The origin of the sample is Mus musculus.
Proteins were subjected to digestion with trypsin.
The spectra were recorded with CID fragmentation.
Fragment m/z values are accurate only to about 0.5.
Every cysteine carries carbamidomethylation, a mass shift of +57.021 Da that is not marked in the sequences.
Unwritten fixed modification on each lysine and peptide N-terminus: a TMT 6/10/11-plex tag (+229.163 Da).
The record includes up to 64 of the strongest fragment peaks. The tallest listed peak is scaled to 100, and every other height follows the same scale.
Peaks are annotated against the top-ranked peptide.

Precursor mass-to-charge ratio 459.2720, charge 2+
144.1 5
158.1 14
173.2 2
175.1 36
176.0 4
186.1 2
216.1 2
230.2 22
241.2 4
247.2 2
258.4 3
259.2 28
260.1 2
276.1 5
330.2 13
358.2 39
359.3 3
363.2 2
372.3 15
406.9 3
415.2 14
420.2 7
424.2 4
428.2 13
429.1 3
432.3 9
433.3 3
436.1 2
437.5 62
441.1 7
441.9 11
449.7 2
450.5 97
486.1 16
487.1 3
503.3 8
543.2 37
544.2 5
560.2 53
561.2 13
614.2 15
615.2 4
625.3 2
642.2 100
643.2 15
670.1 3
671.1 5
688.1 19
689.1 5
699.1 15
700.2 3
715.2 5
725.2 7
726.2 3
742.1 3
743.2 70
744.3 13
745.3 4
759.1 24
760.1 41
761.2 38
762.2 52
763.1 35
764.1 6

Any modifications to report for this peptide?
No, none to report.

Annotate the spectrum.
175.1: y1; 276.1: y2; 432.3: y4; 503.3: y5; 560.2: y6; 358.2: b1; 415.2: b2; 486.1: b3; 543.2: b4; 642.2: b5; 743.2: b6; 158.1: y1-17; 259.2: y2-17; 625.3: b5-17; 725.2: b6-18; 330.2: a1; 450.5: parent-18^2; 359.3: b1 13C; 433.3: y4 13C; 487.1: b3 13C; 544.2: b4 13C; 561.2: y6 13C; 643.2: b5 13C; 744.3: b6 13C

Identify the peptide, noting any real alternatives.
QGAGVTR (prob. 99%)

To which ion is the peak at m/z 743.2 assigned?
It is b6 at m/z 743.2: the first 6 residues (QGAGVT), charge 1+.

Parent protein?
Ankyrin-2 (Ank2, Q8C8R3), residues 2255 to 2261.

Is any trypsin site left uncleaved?
No site was missed.